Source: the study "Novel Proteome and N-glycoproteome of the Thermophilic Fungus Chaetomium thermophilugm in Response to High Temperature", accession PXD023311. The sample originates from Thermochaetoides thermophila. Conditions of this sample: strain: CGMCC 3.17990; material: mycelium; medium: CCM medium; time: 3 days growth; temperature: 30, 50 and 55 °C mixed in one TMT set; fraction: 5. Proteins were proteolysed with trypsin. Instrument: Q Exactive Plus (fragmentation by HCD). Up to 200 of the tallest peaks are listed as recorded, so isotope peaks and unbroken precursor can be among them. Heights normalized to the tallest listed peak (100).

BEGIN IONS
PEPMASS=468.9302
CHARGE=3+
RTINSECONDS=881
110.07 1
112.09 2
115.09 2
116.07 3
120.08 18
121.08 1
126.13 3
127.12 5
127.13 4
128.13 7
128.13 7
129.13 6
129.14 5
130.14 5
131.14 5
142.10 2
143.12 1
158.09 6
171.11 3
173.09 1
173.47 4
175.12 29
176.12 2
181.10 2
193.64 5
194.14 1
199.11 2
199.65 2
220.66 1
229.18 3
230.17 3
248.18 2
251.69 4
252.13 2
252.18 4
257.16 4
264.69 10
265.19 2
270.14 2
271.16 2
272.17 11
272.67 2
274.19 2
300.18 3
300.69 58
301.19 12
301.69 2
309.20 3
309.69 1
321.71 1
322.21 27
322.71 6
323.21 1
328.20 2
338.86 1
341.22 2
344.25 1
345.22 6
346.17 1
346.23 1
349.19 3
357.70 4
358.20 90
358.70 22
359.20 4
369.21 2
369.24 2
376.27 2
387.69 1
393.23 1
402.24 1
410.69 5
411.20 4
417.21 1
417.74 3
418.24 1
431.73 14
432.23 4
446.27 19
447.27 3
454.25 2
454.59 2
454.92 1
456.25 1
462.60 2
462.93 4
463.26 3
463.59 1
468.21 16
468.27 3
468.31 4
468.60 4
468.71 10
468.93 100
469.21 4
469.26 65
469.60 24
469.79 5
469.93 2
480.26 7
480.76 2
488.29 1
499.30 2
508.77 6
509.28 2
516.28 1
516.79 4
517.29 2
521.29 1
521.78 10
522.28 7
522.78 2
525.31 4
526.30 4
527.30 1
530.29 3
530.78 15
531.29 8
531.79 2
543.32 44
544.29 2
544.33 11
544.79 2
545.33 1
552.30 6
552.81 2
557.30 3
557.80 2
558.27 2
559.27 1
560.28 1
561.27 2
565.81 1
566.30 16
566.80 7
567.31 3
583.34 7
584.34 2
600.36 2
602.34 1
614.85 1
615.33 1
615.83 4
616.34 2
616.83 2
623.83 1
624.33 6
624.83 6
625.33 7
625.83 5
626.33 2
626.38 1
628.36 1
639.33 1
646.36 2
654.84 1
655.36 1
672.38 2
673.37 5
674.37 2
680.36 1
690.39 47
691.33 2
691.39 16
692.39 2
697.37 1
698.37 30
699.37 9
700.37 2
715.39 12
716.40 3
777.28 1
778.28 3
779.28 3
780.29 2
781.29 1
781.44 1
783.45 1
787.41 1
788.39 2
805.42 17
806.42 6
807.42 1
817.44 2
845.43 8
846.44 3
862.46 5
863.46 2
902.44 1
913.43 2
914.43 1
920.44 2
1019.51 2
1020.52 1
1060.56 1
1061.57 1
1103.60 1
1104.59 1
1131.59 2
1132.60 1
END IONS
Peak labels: 175.12 = y1 +R, 274.19 = y2 +V, 345.22 = y3 +A, 446.27 = y4 +T, 543.32 = y5 +P, 272.17 = y5^2, 690.39 = y6 +F, 805.42 = y7 +D, 920.44 = y8 +N[+0.9840], 1019.51 = y9 +V, 193.64 = b1^2 +[+229.1629]-R, 600.36 = b3 +VN[+0.9840], 300.69 = b3^2, 715.39 = b4 +D, 358.20 = b4^2, 862.46 = b5 +F, 431.73 = b5^2, 480.26 = b6^2 +P, 1060.56 = b7 +T, 530.78 = b7^2, 1131.59 = b8 +A, 566.30 = b8^2, 615.83 = b9^2 +V, 158.09 = y1-NH3, 257.16 = y2-NH3, 328.20 = y3-NH3, 525.31 = y5-H2O, 526.30 = y5-NH3, 672.38 = y6-H2O, 673.37 = y6-NH3, 787.41 = y7-H2O, 788.39 = y7-NH3, 902.44 = y8-H2O, 583.34 = b3-NH3, 698.37 = b4-NH3, 349.19 = b4-H2O^2, 845.43 = b5-NH3, 521.78 = b7-H2O^2, 557.30 = b8-H2O^2, 1103.60 = a8, 462.93 = p-H2O^3, 468.93 = p^3, 143.12 = internal AV-CO, 171.11 = internal AV, 173.09 = internal TA, 181.10 = internal PT-H2O, 199.11 = internal PT, 252.13 = internal PTA-H2O, 270.14 = internal PTA, 346.17 = internal FPT, 369.21 = internal PTAV, 417.21 = internal FPTA, 112.09 = imm. R-NH3, 120.08 = imm. F, 230.17 = tag ion, 126.13 = tag reporter, 127.12 = tag reporter, 127.13 = tag reporter, 128.13 = tag reporter, 128.13 = tag reporter, 129.13 = tag reporter, 129.14 = tag reporter, 130.14 = tag reporter, 131.14 = tag reporter, 121.08 = imm. F+i, 176.12 = y1+i, 194.14 = b1^2+i, 272.67 = y5^2+i, 301.19 = b3^2+i, 301.69 = b3^2+2i, 346.23 = y3+i, 358.70 = b4^2+i, 359.20 = b4^2+2i, 432.23 = b5^2+i, 447.27 = y4+i, 463.26 = p-H2O^3+i, 463.59 = p-H2O^3+2i, 469.26 = p^3+i, 469.60 = p^3+2i, 469.93 = p^3+3i, 480.76 = b6^2+i, 522.28 = b7-H2O^2+i, 522.78 = b7-H2O^2+2i, 527.30 = y5-NH3+i, 531.29 = b7^2+i, 531.79 = b7^2+2i, 544.33 = y5+i, 545.33 = y5+2i, 557.80 = b8-H2O^2+i, 566.80 = b8^2+i, 567.31 = b8^2+2i, 584.34 = b3-NH3+i, 616.34 = b9^2+i, 674.37 = y6-NH3+i, 691.39 = y6+i, 692.39 = y6+2i, 699.37 = b4-NH3+i, 700.37 = b4-NH3+2i, 716.40 = b4+i, 806.42 = y7+i, 807.42 = y7+2i, 846.44 = b5-NH3+i, 863.46 = b5+i, 1020.52 = y9+i, 1061.57 = b7+i, 1104.59 = a8+i, 1132.60 = b8+i
Assignment: [+229.1629]-RVN[+0.9840]DFPTAVR
Certainty: near certain
Alternative assignments: none in contention
Modified residues: a TMT 6/10/11-plex tag on the N-terminus and deamidation on N3
Elemental formula: C59[13C]4H102N17[15N]O18
Theoretical neutral mass: 1403.7724 Da
Explained intensity: 78%
Residues the ladder does not order: none